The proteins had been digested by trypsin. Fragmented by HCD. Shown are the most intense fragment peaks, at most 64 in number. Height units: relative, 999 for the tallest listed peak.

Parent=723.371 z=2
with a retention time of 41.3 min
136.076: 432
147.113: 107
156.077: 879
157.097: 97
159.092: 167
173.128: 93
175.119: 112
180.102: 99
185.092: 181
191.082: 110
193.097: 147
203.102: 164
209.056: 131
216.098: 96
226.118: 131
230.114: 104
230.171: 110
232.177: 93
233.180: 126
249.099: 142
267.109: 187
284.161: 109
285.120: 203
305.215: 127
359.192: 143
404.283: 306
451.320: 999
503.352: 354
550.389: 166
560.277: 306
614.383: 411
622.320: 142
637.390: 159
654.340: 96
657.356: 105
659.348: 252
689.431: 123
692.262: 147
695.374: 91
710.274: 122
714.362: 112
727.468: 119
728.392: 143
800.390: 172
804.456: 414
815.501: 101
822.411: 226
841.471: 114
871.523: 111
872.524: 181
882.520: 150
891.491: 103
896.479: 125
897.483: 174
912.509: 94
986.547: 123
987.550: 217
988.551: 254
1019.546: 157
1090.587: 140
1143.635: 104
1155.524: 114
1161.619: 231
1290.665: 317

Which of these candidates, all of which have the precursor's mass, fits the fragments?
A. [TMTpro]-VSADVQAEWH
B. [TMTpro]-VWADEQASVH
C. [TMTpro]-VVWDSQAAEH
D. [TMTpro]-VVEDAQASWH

The answer is C. Number of matched b and y ions: 3 for A, 3 for B, 11 for C and 4 for D.

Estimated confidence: almost certain
Assigned peaks: 156.077 is y1, 159.092 is immonium W, 267.109 is y2-H2O, 285.120 is y2, 305.215 is tag ion, 404.283 is b1, 503.352 is b2, 689.431 is b3, 714.362 is parent-H2O^2+, 804.456 is b4, 891.491 is b5, 1019.546 is b6, 1090.587 is b7, 1161.619 is b8, 1290.665 is b9